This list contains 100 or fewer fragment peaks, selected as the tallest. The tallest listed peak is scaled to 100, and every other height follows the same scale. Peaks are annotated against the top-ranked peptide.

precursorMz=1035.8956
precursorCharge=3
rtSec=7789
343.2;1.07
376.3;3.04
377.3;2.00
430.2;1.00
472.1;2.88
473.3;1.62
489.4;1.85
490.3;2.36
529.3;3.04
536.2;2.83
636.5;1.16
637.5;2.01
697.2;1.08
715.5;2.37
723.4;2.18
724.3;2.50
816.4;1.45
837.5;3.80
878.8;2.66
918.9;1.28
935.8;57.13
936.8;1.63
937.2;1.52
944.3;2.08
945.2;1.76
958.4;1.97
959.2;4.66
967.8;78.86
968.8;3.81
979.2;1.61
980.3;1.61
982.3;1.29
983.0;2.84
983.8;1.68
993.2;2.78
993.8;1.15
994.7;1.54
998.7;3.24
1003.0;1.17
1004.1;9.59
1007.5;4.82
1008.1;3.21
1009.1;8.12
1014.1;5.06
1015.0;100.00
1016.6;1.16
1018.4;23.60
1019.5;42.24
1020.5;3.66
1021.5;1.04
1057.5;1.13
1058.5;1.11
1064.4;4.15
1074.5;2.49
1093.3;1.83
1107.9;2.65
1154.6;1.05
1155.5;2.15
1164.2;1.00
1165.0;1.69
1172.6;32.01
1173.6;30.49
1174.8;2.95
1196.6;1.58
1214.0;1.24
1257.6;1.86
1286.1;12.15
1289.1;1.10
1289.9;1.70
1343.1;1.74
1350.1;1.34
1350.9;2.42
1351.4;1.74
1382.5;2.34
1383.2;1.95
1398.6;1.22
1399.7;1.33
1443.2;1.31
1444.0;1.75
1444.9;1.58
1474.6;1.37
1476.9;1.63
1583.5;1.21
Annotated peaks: y8^2 at 490.3, b3 at 529.3, y4 at 536.2, b5 at 715.5, y14^2 at 967.8, b14-H2O^2 at 998.7, b14^2 at 1007.5, y9-H2O at 1074.5, b16^2 at 1107.9, b9 at 1172.6, b19^2 at 1286.1, y22^2 at 1382.5
Best match: (tmt)-LSVSVTQLDPK(tmt)EEELSLQDITM(ox)R (0.99)
Modifications: a TMT 6/10/11-plex tag on the N-terminus, a TMT 6/10/11-plex tag on K11 and oxidation on M22; Molecular formula: C128[13C]8H231N31[15N]2O46S; Precursor mass error: -1.0 ppm; Backbone bonds with an ion: 8 of 22; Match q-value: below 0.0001; Neutral mass: 3104.665 Da

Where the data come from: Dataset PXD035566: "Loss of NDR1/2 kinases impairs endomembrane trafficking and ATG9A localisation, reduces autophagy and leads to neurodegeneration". This sample is of Mus musculus origin. Conditions of this sample: strain: C57BL/6J background; material: hippocampus; time: postnatal day 20; extract: total proteome (phospho-enrichment flow-through), high-pH reversed-phase fraction; tmt mix: 5 control and 5 Ndr1/2 double knockout hippocampi; fraction: high-pH fraction 4. Protease for the digest: trypsin. Peptides were fragmented with CID and the spectra were recorded on Orbitrap Eclipse. Fragments were measured at unit resolution, so match them within 0.5 m/z.